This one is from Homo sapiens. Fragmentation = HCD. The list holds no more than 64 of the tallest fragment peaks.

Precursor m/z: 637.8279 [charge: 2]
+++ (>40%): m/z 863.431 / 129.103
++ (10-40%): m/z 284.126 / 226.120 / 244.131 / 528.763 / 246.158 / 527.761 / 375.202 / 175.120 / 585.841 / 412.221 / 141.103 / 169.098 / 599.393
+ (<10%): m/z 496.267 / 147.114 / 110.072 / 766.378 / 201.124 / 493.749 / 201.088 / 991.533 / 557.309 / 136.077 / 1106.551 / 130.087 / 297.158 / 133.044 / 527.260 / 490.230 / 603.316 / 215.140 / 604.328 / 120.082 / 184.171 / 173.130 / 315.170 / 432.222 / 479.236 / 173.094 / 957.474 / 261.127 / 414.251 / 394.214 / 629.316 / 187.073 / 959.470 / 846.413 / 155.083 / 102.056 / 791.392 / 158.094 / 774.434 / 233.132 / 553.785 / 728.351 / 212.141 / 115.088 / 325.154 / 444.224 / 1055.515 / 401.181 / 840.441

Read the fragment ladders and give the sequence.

Since the precursor at m/z 637.8279 has charge 2+, its neutral mass is 1273.641 Da.

y ions read from the C-terminal end; the starting point is water plus a proton (19.018):
y1 175.120: +156.102 = R
y2 246.158: +71.038 = A
y3 375.202: +129.044 = E
y4 490.230: +115.028 = D
y5 603.316: +113.086 = L/I
y6 766.378: +163.062 = Y
y7 863.431: +97.053 = P
y8 991.533: +128.102 = K
y9 1106.551: +115.018 = D
Interval from the last y ion to the full peptide (MH+): 168.10 = a mass that would fit A + P

b series (read from the N-terminus; start 1.007, a proton):
b2 169.098: +168.091 = a mass that would fit A + P
b3 284.126: +115.028 = D
b4 412.221: +128.095 = K

These singly charged ions give only part of the sequence: <gap 168.091>DKPYLDEAR. Read L as L or I.

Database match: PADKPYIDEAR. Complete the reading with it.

168.091 = PA (calculated 168.090)
Total: 1273.630 Da calculated, 1273.641 Da from the precursor.

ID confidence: very strong
Ion assignments: imm. E at 102.056 | imm. Y at 136.077 | a2 at 141.103 | y1-NH3 at 158.094 | b2 at 169.098 | EA-CO internal at 173.094 | y1 at 175.120 | AD internal at 187.073 | EA internal at 201.088 | PY-CO internal at 233.132 | DK internal at 244.131 | y2 at 246.158 | PY internal at 261.127 | b3 at 284.126 | ADK internal at 315.170 | y3 at 375.202 | b4-H2O at 394.214 | b4 at 412.221 | y7++ at 432.222 | y4 at 490.230 | y8++ at 496.267 | y9++ at 553.785 | y5 at 603.316 | prec-NH3++ at 629.316 | y6 at 766.378 | y7 at 863.431 | y8 at 991.533 | y9 at 1106.551